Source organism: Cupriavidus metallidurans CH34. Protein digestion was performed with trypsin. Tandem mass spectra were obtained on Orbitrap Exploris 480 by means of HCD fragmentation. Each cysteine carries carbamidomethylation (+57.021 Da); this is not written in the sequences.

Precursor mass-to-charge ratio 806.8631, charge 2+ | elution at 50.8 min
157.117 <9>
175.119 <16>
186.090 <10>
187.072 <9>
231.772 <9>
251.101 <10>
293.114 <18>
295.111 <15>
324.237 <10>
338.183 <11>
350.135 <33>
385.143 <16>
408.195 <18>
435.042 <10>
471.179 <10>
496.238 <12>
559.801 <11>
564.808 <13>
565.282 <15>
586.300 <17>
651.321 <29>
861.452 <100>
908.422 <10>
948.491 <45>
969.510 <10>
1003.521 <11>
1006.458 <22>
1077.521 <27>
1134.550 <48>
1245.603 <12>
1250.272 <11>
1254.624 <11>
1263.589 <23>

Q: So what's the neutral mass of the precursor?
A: 1611.712 Da, which is the difference m/z − 1.00728 multiplied by 2.

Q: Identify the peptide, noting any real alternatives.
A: ADYEGESPLGQQYR (very strong)

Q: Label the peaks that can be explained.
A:
175.119 → y1
338.183 → y2
651.321 → y5
861.452 → y7
948.491 → y8
1077.521 → y9
1134.550 → y10
1263.589 → y11
187.072 → b2
350.135 → b3
1245.603 → y11-18
293.114 → internal YE

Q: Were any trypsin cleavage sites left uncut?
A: It has none.